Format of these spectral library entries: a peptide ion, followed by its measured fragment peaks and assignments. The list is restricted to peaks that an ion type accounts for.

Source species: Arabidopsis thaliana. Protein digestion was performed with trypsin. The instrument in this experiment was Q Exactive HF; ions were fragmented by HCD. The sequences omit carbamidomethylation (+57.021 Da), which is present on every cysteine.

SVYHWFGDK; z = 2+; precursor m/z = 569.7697
110.072[0.299] imm(H)
120.081[0.067] imm(F)
129.103[0.195] y1-H2O
130.086[0.183] y1-NH3
136.076[0.558] imm(Y)
147.113[0.210] y1
159.092[0.100] imm(W)
159.113[1.000] a2
187.108[0.267] b2
262.140[0.080] y2
273.134[0.081] internal YH-CO
296.149[0.030] internal HW-CO
301.129[0.304] internal YH
319.161[0.199] y3
324.144[0.094] internal HW
350.173[0.017] b3
395.187[0.178] y6++
466.231[0.241] y4
471.214[0.014] internal HWF
476.719[0.285] y7++
506.204[0.037] internal WFGD
526.248[0.035] y8++
645.315[0.016] a5
652.309[0.455] y5
673.309[0.075] b5
771.360[0.016] y6-H2O
789.368[0.364] y6
820.377[0.015] b6
877.401[0.015] b7
952.432[0.351] y7
992.430[0.066] b8
Confidence: 0.99

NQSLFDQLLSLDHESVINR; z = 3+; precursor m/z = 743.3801
110.071[0.098] imm(H)
120.081[0.613] imm(F)
173.127[0.073] internal SL-CO
175.119[0.068] y1
201.125[0.072] internal SL
226.082[0.600] b2-NH3
243.109[1.000] b2
244.092[0.072] internal DQ
312.129[0.305] b3-H2O
330.140[0.136] b3
391.162[0.142] internal FDQ
402.245[0.083] y3
504.243[0.066] internal LFDQ
588.342[0.097] y5
717.391[0.096] y6
753.907[0.096] y13-NH3++
762.415[0.124] y13++
819.922[0.435] y14++
893.465[0.502] y15++
950.013[0.121] y16++
969.474[0.086] y8
970.474[0.100] y8 13C
993.522[0.536] y17++
1169.594[0.404] y10
1282.677[0.122] y11
Confidence: 0.99

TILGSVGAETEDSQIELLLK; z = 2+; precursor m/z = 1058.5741
129.102[0.057] y1-H2O
147.113[0.107] y1
187.144[0.584] a2
215.139[0.647] b2
227.176[0.049] internal IL
240.134[0.135] internal LGS-H2O
258.145[0.097] internal LGS
260.197[0.217] y2
284.197[0.047] internal ILG
328.223[0.184] b3
367.234[0.082] b4-H2O
373.281[0.222] y3
385.244[0.147] b4
444.282[0.073] a5
454.266[0.265] b5-H2O
472.277[0.132] b5
486.364[0.200] y4
543.350[0.092] a6
553.335[0.325] b6-H2O
571.347[0.080] b6
610.356[0.119] b7-H2O
615.409[0.220] y5
681.397[0.114] b8-H2O
699.404[0.048] b8
728.493[0.123] y6
822.931[0.062] y15++
828.450[0.054] b9
942.508[0.057] y18-H2O++
943.583[0.181] y8
951.509[0.146] y18++
1187.652[0.214] y10
1288.699[0.510] y11
1417.740[0.393] y12
1488.784[0.222] y13
1528.788[0.044] y14-NH3
1545.803[1.000] y14
1644.864[0.194] y15
1731.907[0.092] y16
1788.937[0.158] y17
Confidence: 0.99